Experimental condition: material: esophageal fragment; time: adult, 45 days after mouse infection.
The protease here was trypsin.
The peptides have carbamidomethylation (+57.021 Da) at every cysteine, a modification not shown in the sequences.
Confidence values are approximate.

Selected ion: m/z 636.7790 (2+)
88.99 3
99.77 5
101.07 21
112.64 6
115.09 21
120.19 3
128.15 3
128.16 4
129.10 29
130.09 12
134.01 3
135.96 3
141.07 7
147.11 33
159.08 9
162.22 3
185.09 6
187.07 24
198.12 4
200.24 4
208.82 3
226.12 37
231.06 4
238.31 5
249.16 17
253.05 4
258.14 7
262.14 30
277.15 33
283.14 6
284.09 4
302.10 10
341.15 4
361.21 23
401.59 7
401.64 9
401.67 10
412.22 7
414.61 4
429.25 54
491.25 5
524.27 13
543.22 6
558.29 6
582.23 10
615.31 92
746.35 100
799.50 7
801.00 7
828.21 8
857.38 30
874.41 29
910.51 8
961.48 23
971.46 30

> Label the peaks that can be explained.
{"Imm-Q": 101.07, "y1-H2O": 129.10, "y1-NH3": 130.09, "y1": 147.11, "a2": 159.08, "b2": 187.07, "internal-PQ-CO": 198.12, "internal-PQ": 226.12, "internal-DD": 231.06, "y2-NH3": 258.14, "internal-GPQ": 283.14, "b3-H2O": 284.09, "b3": 302.10, "internal-DPQ": 341.15, "y4-NH3": 412.22, "y4": 429.25, "internal-PQMGE": 543.22, "y5": 558.29, "y6": 615.31, "y7": 746.35, "y8-NH3": 857.38, "y8": 874.41, "y9": 971.46}

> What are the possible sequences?
ADDPQMGEGPQK
ID confidence: 0.99